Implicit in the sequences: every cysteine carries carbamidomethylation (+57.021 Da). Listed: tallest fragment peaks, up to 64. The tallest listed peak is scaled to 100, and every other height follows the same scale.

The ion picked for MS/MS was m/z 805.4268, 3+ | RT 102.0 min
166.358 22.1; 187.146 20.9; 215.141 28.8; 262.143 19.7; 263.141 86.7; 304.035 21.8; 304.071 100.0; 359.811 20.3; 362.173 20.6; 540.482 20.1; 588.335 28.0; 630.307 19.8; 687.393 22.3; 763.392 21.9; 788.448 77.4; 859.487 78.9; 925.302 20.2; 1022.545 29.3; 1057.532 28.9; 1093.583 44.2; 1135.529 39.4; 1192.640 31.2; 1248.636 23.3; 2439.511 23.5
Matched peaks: {"y2": 262.143, "b2": 263.141, "y5": 588.335, "y6": 687.393, "b7": 763.392, "y7": 788.448, "y8": 859.487, "y9": 1022.545, "b11-H2O": 1057.532, "y10": 1093.583, "y11": 1192.640}
Top candidate: YVITATNPAGSFVAYATVNVLDK (probable, 90%)
Modifications: none | Mass error: +2.3 ppm | Share of listed intensity explained: 55% | Cleavages seen: 10 of 22 | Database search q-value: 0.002 | Observed mass: 2413.259 Da

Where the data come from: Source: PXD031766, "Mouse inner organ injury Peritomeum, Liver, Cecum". The analysed material came from Mus musculus. Recorded for this sample: strain: C57BL/6J; genotype: wild type; material: peritoneum; site: original labeled patch; treatment: surface matrix labeling with NHS-biotin and distant injury; time: 24 hours post injury; extract: streptavidin pulldown of biotin-labeled matrix. Digestion of the proteins employed trypsin. Tandem mass spectra were obtained on Q Exactive HF by means of HCD fragmentation.